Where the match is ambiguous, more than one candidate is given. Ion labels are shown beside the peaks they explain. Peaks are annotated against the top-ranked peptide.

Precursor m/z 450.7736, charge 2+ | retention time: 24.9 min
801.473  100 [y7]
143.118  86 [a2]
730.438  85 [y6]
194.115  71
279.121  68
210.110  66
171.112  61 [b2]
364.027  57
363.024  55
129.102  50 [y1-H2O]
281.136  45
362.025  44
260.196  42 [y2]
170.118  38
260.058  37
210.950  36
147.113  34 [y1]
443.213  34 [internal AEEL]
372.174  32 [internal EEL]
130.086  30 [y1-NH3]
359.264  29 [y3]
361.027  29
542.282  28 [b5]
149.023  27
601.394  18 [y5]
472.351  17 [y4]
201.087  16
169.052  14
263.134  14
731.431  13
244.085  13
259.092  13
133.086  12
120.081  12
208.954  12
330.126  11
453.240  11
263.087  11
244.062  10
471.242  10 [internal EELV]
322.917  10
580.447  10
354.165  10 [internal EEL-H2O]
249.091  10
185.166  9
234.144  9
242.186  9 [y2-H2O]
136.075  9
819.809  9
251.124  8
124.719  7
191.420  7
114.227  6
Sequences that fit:
1) VAEELVLK 99%
Modified residues: none
Calculated mass: 899.5328 Da
Precursor mass error: -0.2 ppm
Bond coverage: 7 of 7
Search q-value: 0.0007
Source protein: ATP-dependent zinc metalloprotease FtsH (ftsH2, Q181G0)
Position in protein: 493-500
Neutral mass: 899.533 Da

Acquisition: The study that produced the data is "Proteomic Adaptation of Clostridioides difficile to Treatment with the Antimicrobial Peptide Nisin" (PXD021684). Source species: Clostridioides difficile 630. Recorded for this sample: strain: 630Δerm; genotype: wild type; material: cells; medium: brain heart infusion; treatment: none (control, before nisin); time: 0 min; extract: membrane fraction; method: Q Exactive, top10 DDA. Enzyme: trypsin. Fragmentation used: HCD.